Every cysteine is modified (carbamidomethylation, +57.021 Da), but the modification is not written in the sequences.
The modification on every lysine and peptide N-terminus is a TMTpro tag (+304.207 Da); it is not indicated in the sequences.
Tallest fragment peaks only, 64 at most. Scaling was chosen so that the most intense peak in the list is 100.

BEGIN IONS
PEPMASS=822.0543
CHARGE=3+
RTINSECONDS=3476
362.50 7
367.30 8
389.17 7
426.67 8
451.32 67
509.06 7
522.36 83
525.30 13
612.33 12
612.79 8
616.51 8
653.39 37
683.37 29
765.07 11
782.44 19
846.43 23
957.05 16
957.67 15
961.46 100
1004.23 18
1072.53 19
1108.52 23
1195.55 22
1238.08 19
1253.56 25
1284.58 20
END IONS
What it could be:
* GYSAYDFSDQEDEMAK	near certain, 99%
Mods: only the fixed ones
Calculated monoisotopic mass: 2463.1397 Da
Share of listed intensity explained: 69%
From protein: Cathepsin O (CTSO, P43234)
Precursor neutral mass: 2463.141 Da
Residues whose order the peaks leave open: G1-Y2, D9-D12
Fragment ions: y1 (451.32), y2 (522.36), b2 (525.30), b3 (612.33), y3 (653.39), b4 (683.37), y4 (782.44), b5 (846.43), b6 (961.46), b7 (1108.52), b8 (1195.55)

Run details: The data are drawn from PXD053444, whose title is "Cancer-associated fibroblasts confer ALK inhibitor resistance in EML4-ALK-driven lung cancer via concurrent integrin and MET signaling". The sample was obtained from Homo sapiens. Experimental condition: run type: fraction series; extract: whole proteome (no phospho-enrichment); tmt channels: vehicle (DMSO) or ALK inhibitor (AL1), monoculture or coculture with fibroblasts, 4 replicates each; fraction: 07. The peptides come from proteins digested with trypsin. Source instrument: Q Exactive.